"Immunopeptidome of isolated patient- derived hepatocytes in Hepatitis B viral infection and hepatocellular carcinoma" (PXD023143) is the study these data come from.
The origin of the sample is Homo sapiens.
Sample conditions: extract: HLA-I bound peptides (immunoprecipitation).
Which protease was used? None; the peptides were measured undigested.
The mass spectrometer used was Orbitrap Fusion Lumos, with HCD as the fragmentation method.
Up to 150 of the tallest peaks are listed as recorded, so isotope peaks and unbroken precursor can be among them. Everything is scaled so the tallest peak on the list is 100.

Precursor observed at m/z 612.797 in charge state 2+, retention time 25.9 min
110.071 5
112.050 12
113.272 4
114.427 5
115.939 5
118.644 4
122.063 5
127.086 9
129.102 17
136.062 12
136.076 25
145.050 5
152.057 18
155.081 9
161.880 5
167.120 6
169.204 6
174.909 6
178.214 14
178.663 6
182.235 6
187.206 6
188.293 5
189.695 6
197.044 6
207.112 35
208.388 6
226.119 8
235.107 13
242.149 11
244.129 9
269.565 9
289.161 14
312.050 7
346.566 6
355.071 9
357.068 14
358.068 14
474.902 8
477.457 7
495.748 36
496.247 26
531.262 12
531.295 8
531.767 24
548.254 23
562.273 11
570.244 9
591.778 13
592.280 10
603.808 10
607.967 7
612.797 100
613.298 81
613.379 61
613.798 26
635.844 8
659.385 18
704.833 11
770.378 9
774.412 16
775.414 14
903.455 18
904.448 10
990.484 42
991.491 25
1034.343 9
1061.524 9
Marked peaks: y2 at 289.161, y4 at 531.295, y5 at 659.385, y6 at 774.412, y7 at 903.455, y8 at 990.484, y8++ at 495.748, y9 at 1061.524, y9++ at 531.262, b2 at 235.107, a2 at 207.112, p++ at 612.797, imm. Y at 136.076, y8++ isotope at 496.247, p++ isotope at 613.298, p++ 2nd isotope at 613.798, y6 isotope at 775.414, y8 isotope at 991.491
ID: YASEDKLENR (99%)
Intensity explained: 51%
Taxon: Homo sapiens
Order taken from the database: L7-E8, N9-R10